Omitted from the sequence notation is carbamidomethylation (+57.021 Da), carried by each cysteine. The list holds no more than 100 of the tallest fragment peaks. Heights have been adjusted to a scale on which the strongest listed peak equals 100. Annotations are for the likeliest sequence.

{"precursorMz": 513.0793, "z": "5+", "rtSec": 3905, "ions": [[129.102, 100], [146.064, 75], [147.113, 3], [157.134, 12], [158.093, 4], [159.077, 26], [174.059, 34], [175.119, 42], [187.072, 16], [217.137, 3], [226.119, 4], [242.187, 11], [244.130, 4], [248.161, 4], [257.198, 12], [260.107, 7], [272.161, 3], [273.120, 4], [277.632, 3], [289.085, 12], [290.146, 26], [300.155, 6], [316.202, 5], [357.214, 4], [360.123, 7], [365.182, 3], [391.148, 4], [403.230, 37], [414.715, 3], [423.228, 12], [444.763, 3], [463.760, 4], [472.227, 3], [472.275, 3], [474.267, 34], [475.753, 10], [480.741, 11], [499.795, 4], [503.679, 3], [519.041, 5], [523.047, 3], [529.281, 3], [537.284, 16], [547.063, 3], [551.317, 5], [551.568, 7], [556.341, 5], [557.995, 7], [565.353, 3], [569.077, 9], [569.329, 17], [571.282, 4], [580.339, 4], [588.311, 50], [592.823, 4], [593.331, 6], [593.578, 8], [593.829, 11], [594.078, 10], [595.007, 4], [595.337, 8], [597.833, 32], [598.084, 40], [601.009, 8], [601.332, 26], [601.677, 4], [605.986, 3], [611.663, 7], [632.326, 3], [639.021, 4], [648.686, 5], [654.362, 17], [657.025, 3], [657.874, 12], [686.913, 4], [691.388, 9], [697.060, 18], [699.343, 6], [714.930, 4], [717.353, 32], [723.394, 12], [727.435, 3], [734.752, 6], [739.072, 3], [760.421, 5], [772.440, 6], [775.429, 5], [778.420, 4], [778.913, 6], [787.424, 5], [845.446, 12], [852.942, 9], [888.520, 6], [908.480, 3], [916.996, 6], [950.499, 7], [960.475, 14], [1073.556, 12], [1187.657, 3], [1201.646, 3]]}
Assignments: 175.119 y1; 290.146 y2; 403.230 y3; 474.267 y4; 588.311 y5; 717.353 y6; 845.446 y7; 423.228 y7++; 960.475 y8; 480.741 y8++; 1073.556 y9; 537.284 y9++; 1201.646 y10; 601.332 y10++; 657.874 y11++; 723.394 y12++; 787.424 y13++; 852.942 y14++; 916.996 y15++; 611.663 y15+++; 654.362 y16+++; 697.060 y17+++; 734.752 y18+++; 174.059 b1; 289.085 b2; 360.123 b3; 158.093 y1-NH3; 273.120 y2-NH3; 571.282 y5-NH3; 699.343 y6-H2O; 414.715 y7-NH3++; 472.227 y8-NH3++; 592.823 y10-NH3++; 778.420 y13-H2O++; 778.913 y13-NH3++; 908.480 y15-NH3++; 146.064 a1; 159.077 internal-DA-CO; 187.072 internal-DA; 242.187 internal-IK; 244.130 internal-DK; 257.198 internal-KK; 260.107 internal-MQ; 300.155 internal-DAI; 357.214 internal-KLD; 391.148 internal-MQM
Proposed sequence: (+42.01)-MDAIKKKMQMLKLDKENALDR [low] / (+42.01)-MDAIKKKMQMLKLDKENAIDR [low]

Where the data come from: The biological material was derived from Homo sapiens. Recorded for this sample: clinical group: histologically normal; time: adult; material: gallbladder; extract: basic reversed-phase peptide fractionation; method: basic reversed-phase fractionation, LTQ Orbitrap Elite; fraction: 08. Digestion: trypsin. Peptides were fragmented with HCD.